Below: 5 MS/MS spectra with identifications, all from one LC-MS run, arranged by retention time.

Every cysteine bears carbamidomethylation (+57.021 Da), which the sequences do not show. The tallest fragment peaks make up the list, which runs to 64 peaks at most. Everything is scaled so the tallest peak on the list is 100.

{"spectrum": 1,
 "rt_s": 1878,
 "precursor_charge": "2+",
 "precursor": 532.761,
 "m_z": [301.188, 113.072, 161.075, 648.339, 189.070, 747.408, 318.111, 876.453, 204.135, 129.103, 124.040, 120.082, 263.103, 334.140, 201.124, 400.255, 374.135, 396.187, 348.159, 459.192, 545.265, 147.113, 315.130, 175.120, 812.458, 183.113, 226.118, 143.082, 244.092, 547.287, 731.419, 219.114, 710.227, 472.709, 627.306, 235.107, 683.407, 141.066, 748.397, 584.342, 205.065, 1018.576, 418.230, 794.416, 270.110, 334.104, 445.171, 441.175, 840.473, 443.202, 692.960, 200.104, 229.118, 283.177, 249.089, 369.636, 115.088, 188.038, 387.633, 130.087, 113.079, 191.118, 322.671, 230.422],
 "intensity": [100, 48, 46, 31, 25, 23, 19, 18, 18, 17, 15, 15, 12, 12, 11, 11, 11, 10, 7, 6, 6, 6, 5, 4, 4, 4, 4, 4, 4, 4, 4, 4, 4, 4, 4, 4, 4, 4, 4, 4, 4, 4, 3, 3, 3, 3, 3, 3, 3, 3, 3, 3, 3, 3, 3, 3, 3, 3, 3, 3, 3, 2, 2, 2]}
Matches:
1. GMEVTM[+15.9949]VPGK - 99%
Modifications: oxidation on M6; Molecular formula: C44H77N11O15S2; Calculated mass: 1063.5042 Da; Bonds covered: 8 of 9
Annotation: y1-H2O at 129.103, y1-NH3 at 130.087, y1 at 147.113, a2 at 161.075, int. VT-H2O at 183.113, b2 at 189.070, int. VT at 201.124, y2 at 204.135, int. EV at 229.118, int. TM[+15.9949] at 249.089, y3-H2O at 283.177, y3 at 301.188, b3 at 318.111, int. VTM[+15.9949] at 348.159, y4 at 400.255, y5 at 547.287, y6-CH4SO at 584.342, y6 at 648.339, y7-CH4SO at 683.407, y7 at 747.408, y8-CH4SO at 812.458, y8 at 876.453

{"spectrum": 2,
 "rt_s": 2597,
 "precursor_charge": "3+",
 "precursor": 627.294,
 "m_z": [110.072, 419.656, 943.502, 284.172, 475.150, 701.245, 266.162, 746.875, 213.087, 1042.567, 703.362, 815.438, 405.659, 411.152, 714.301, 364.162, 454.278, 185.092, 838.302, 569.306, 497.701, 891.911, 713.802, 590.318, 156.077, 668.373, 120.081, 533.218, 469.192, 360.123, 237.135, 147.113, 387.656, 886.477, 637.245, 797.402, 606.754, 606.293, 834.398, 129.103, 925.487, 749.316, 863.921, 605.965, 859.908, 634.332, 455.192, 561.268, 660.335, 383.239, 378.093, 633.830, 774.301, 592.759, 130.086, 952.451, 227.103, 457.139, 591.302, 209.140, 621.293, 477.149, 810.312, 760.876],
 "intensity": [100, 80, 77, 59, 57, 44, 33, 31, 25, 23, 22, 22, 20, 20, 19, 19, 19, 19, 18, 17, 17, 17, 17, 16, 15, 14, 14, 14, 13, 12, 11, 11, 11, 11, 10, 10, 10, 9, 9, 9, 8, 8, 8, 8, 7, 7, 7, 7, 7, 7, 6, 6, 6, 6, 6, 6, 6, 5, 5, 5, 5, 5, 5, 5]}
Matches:
1. PDM[+15.9949]DPEHVGAFVDAVHK - 99%
Modifications: oxidation on M3; Molecular formula: C82H122N22O27S; Calculated mass: 1878.8570 Da; Bonds covered: 15 of 16
Annotation: immonium H at 110.072, immonium F at 120.081, y1-H2O at 129.103, y1-NH3 at 130.086, y1 at 147.113, a2 at 185.092, int. HV-CO at 209.140, b2 at 213.087, int. PE at 227.103, int. HV at 237.135, y2-H2O at 266.162, y2 at 284.172, b3 at 360.123, int. PEH at 364.162, y3 at 383.239, b4-CH4SO at 411.152, b7^2+ at 419.656, y4 at 454.278, b4-H2O at 457.139, b8^2+ at 469.192, b4 at 475.150, b9^2+ at 497.701, b10^2+ at 533.218, y5 at 569.306, y11^2+ at 590.318, prec-CH4SO^3+ at 605.965, b11^2+ at 606.754, prec-H2O^3+ at 621.293, b6-CH4SO at 637.245, y6 at 668.373, b6 at 701.245, y13^2+ at 703.362, b13^2+ at 713.802, b13^2+ 13C at 714.301, b14^2+ at 749.316, y14^2+ at 760.876, b7-CH4SO at 774.301, a7 at 810.312, y7 at 815.438, y15^2+ at 834.398, b7 at 838.302, y16-CH4SO^2+ at 859.908, y8 at 886.477, y16^2+ at 891.911, y9-H2O at 925.487, y9 at 943.502, y10 at 1042.567

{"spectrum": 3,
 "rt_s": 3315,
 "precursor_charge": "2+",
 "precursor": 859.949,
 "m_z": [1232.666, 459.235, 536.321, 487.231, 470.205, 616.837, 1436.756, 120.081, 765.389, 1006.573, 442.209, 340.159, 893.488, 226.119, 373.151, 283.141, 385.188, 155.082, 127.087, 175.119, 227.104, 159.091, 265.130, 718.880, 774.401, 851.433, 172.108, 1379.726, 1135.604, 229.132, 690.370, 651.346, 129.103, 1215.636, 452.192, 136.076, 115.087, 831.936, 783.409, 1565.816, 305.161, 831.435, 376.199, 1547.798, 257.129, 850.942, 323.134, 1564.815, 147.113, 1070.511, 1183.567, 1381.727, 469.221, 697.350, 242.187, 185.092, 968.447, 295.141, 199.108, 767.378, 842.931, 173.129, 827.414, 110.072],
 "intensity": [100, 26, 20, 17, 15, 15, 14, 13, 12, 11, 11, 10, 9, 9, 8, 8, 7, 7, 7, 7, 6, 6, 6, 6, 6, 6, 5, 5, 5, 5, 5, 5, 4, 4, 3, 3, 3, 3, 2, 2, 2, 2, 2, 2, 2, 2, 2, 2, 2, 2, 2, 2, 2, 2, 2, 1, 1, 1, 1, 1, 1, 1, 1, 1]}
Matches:
1. GPQGFPELKNDTFLR - 99%
Modifications: none; Molecular formula: C78H119N21O23; Calculated mass: 1717.8788 Da; Bonds covered: 12 of 14
Annotation: immonium F at 120.081, a2 at 127.087, b2 at 155.082, y1 at 175.119, int. PE-CO at 199.108, int. PQ at 226.119, int. PE at 227.104, int. LK at 242.187, b3-H2O at 265.130, b3 at 283.141, b4-NH3 at 323.134, b4 at 340.159, a5 at 459.235, b5-H2O at 469.221, b5-NH3 at 470.205, b5 at 487.231, y4 at 536.321, y10^2+ at 616.837, y5 at 651.346, y11^2+ at 690.370, int. PELKND at 697.350, y12^2+ at 718.880, y6 at 765.389, y13-NH3^2+ at 774.401, y14^2+ at 831.435, y14^2+ 13C at 831.936, prec-H2O^2+ at 850.942, prec-NH3^2+ at 851.433, y7 at 893.488, y8 at 1006.573, y9 at 1135.604, b11 at 1183.567, y10-NH3 at 1215.636, y10 at 1232.666, y11 at 1379.726, y12 at 1436.756, y13-NH3 at 1547.798, y13 at 1564.815, y13 13C at 1565.816

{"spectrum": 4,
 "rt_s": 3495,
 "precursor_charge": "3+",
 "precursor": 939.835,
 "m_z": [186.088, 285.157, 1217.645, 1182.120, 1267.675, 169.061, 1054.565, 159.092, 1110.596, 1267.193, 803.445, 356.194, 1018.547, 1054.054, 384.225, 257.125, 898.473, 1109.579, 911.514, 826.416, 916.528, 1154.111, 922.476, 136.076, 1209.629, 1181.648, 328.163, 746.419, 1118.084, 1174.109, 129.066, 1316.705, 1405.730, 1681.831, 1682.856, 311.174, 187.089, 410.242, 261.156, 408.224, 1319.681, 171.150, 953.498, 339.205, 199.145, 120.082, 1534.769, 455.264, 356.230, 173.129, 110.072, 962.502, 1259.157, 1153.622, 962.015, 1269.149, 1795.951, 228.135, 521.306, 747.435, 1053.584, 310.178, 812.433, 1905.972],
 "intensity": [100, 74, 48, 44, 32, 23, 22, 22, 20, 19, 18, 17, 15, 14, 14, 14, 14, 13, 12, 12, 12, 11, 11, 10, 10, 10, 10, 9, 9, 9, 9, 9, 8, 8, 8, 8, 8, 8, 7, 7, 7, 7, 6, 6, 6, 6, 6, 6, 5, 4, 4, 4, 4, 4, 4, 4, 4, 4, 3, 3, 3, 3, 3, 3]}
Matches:
1. GQVVAGAQALQLFESHAGHLGPQLFNK - 99%
Modifications: none; Molecular formula: C127H197N37O36; Calculated mass: 2816.4722 Da; Bonds covered: 21 of 26
Annotation: immonium H at 110.072, immonium F at 120.082, int. AG at 129.066, b2-NH3 at 169.061, int. VV-CO at 171.150, b2 at 186.088, int. VV at 199.145, int. QV at 228.135, int. GAQ at 257.125, y2 at 261.156, b3 at 285.157, int. AGAQ at 328.163, int. PQL at 339.205, a4 at 356.230, b4 at 384.225, y3 at 408.224, b5 at 455.264, y4 at 521.306, y6 at 746.419, y7 at 803.445, y8 at 916.528, y17-NH3^2+ at 953.498, y17^2+ at 962.015, y18^2+ at 1018.547, y9 at 1053.584, y19^2+ at 1054.054, y20-NH3^2+ at 1109.579, y10 at 1110.596, y20^2+ at 1118.084, y21^2+ at 1153.622, y11 at 1181.648, y22^2+ at 1182.120, y23^2+ at 1217.645, y24^2+ at 1267.193, y25^2+ at 1316.705, y13 at 1405.730, y14 at 1534.769, y15 at 1681.831, y17-NH3 at 1905.972

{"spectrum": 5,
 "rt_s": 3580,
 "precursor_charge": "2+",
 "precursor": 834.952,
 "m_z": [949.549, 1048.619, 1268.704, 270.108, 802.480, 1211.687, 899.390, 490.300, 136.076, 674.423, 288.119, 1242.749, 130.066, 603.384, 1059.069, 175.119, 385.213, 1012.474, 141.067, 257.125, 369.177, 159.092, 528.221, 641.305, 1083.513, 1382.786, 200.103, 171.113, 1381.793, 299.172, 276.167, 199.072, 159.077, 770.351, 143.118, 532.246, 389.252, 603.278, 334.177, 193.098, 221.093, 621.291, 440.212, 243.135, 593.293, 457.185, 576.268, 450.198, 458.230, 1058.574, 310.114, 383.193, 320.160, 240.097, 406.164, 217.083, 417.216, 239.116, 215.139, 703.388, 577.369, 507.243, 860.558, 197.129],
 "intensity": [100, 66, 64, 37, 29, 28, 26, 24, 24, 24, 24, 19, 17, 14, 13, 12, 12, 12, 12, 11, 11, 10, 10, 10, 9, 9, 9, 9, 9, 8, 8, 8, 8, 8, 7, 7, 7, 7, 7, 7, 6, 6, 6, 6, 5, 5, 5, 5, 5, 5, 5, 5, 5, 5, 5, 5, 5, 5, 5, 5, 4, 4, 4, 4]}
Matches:
1. ASELGYVFQAITLTR - 99%
Modifications: none; Molecular formula: C76H121N19O23; Calculated mass: 1667.8883 Da; Bonds covered: 13 of 14
Annotation: immonium Y at 136.076, b2-H2O at 141.067, int. LG-CO at 143.118, b2 at 159.077, int. LG at 171.113, y1 at 175.119, int. GY-CO at 193.098, int. IT-H2O at 197.129, int. SE-H2O at 199.072, int. QA at 200.103, int. IT at 215.139, int. SE at 217.083, int. GY at 221.093, int. EL at 243.135, b3-H2O at 270.108, y2 at 276.167, b3 at 288.119, int. GYV at 320.160, int. LGY at 334.177, b4-H2O at 383.193, y3 at 389.252, b5-H2O at 440.212, b5 at 458.230, y4 at 490.300, a6 at 593.293, b6-H2O at 603.278, y5 at 603.384, b6 at 621.291, y6 at 674.423, y7 at 802.480, y8 at 949.549, y9 at 1048.619, y10 at 1211.687, y11 at 1268.704, y12 at 1381.793, y12 13C at 1382.786

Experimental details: Taxon: Homo sapiens. Peptide fragmentation: HCD.